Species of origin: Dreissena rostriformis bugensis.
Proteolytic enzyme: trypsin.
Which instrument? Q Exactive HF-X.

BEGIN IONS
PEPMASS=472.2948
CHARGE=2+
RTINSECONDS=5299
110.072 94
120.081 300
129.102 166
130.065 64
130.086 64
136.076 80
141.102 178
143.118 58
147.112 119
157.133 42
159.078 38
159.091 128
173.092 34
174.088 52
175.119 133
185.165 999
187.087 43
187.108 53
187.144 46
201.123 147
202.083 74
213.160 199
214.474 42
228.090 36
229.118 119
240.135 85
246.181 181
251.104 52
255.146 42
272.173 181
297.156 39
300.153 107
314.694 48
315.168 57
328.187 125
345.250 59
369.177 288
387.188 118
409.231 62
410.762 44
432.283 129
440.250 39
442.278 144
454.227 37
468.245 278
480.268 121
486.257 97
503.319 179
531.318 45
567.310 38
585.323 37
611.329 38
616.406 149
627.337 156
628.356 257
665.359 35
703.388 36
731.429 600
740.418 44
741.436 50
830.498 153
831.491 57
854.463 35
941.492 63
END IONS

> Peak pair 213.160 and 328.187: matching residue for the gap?
The spacing of 115.027 matches aspartate (D), whose residue mass is 115.027.

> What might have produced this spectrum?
{"LVDIASVVK": "99%"}

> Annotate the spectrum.
y1-H2O = 129.102, y1-NH3 = 130.086, y1 = 147.112, a2 = 185.165, b2 = 213.160, y2 = 246.181, int. DIA = 300.153, b3 = 328.187, y3 = 345.250, int. DIAS = 387.188, y4 = 432.283, y5 = 503.319, y6 = 616.406, y7 = 731.429, y8 = 830.498

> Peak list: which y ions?
y1, y2, y3, y4, y5, y6, y7 and y8.

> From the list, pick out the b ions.
b2 and b3.

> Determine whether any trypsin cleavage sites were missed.
No site was missed.